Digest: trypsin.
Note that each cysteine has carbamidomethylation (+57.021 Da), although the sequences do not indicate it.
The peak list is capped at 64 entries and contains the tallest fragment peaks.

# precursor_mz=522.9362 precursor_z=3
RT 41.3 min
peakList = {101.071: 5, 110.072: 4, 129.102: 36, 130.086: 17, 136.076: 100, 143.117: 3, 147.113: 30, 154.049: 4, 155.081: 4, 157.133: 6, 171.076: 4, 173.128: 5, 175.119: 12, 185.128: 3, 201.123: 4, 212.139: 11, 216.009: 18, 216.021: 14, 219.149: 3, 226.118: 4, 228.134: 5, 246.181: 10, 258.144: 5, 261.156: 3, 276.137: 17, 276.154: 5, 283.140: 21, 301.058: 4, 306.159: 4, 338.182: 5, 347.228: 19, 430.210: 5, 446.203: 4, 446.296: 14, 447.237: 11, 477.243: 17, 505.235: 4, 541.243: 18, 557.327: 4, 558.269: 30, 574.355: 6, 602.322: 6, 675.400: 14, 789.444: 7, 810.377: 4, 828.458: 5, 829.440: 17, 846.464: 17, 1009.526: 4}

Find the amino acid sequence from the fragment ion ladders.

For the precursor at m/z 522.9362 in charge state 3+, the neutral mass is 1565.787 Da.

y ions: C-terminus first, starting mass water plus a proton (19.018):
y1 147.113: +128.095 = K
y2 246.181: +99.068 = V
y3 347.228: +101.047 = T
y4 446.296: +99.068 = V
y5 574.355: +128.059 = Q
y6 675.400: +101.045 = T
y7 789.444: +114.044 = N
y8 846.464: +57.020 = G
y9 1009.526: +163.062 = Y
End of the y ladder to MH+: 557.27 = residues left unassigned

b ions in order from the N-terminus, measured from a proton (1.007):
b2 276.137: +275.130 = a gap that may be F + Q, or K + M(+15.99) (this step gives no order)
b4 430.210: +154.073 = a gap that may be G + P (this step gives no order)
b5 558.269: +128.059 = Q

From these steps alone: [275.130][154.073]QYGNTQVTVK.

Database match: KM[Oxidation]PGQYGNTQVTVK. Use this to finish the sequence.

275.130 Da is KM[Oxidation], whose residues add up to 275.130.
154.073 Da is PG, whose residues add up to 154.074.
Calculated mass 1565.787 Da; observed 1565.787 Da.

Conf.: 99%
Fragment matches:
immonium Q: 101.071
y(1)-H2O: 129.102
y(1)-NH3: 130.086
immonium Y: 136.076
y(1): 147.113
PG internal: 155.081
VT-CO internal: 173.128
VT internal: 201.123
b(2)-CH4SO: 212.139
QV internal: 228.134
y(2): 246.181
b(2): 276.137
PGQ internal: 283.140
y(3): 347.228
b(4): 430.210
PGQY internal: 446.203
y(4): 446.296
b(5)-NH3: 541.243
y(5)-NH3: 557.327
b(5): 558.269
y(5): 574.355
y(6): 675.400
y(7): 789.444
y(8)-H2O: 828.458
y(8)-NH3: 829.440
y(8): 846.464
y(9): 1009.526